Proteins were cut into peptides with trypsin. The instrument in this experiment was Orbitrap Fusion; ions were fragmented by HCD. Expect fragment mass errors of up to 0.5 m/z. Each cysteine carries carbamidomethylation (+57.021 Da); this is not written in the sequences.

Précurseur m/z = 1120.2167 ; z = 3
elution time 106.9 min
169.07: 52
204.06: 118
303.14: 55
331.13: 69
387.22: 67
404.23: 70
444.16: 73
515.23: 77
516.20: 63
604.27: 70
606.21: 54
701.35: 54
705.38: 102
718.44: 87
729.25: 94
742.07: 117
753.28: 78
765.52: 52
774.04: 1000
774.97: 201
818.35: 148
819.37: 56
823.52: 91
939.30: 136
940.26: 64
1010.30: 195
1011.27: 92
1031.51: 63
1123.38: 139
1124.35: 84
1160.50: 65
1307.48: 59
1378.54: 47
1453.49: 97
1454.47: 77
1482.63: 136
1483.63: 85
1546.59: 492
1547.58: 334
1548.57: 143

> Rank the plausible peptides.
ITM(+15.99)DEFWALNTDIFVPAAM(+15.99)ENVLTAETVGK
Confidence: 0.99

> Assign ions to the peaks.
204.06 y(2)+, 303.14 y(3)+, 387.22 y(4)-NH3+, 404.23 y(4)+, 515.23 y(5)-H2O+, 604.27 y(6)+, 606.21 b(5)+, 705.38 y(7)+, 753.28 b(6)+, 774.04 y(15)++, 818.35 y(8)+, 819.37 y(8)+ M+1, 823.52 y(16)++, 939.30 b(7)+, 940.26 b(7)+ M+1, 1010.30 b(8)+, 1011.27 b(8)+ M+1, 1031.51 y(10)+, 1123.38 b(9)+, 1124.35 b(9)+ M+1, 1160.50 y(11)+, 1307.48 y(12)+, 1378.54 y(13)+, 1453.49 b(12)+, 1454.47 b(12)+ M+1, 1546.59 y(15)+, 1547.58 y(15)+ M+1

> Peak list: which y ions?
y2, y3, y4, y6, y7, y8, y10, y11, y12, y13, y15 and y16.

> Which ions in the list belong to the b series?
b5, b6, b7, b8, b9 and b12.

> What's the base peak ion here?
m/z 774.04 is y(15)++: the last 15 residues (PAAMENVLTAETVGK), charge 2+.

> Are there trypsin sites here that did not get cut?
No missed sites.